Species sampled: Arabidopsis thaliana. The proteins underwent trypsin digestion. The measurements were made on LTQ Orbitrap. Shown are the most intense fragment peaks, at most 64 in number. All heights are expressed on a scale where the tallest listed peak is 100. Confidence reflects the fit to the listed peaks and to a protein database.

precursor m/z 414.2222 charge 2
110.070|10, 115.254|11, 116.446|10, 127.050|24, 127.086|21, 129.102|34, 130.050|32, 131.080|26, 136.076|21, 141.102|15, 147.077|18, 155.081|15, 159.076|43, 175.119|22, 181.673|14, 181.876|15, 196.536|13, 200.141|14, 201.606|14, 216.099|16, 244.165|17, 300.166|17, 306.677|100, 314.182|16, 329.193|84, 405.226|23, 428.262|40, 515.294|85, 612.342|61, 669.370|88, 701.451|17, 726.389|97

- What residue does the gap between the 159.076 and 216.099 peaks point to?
  A residue mass of 57.021, that of glycine (G), matches the observed gap of 57.023.

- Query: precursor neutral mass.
  826.430 Da, found by subtracting 1.00728 from the m/z and multiplying the difference by 2.

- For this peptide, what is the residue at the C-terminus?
  Arginine, symbol R.

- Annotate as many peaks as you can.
  * 127.09 = internal-GP-CO
* 131.08 = a2
* 155.08 = internal-GP
* 159.08 = b2
* 175.12 = y1
* 216.10 = b3
* 306.68 = y6²⁺
* 329.19 = y3
* 428.26 = y4
* 515.29 = y5
* 612.34 = y6
* 669.37 = y7
* 726.39 = y8

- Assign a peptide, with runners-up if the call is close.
  - TGGPSVGPR | 99%

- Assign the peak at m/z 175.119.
  m/z 175.119 = y1; the last residue (R), charge 1+.

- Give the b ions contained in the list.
  b2 and b3.

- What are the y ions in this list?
  y1, y3, y4, y5, y6, y7 and y8.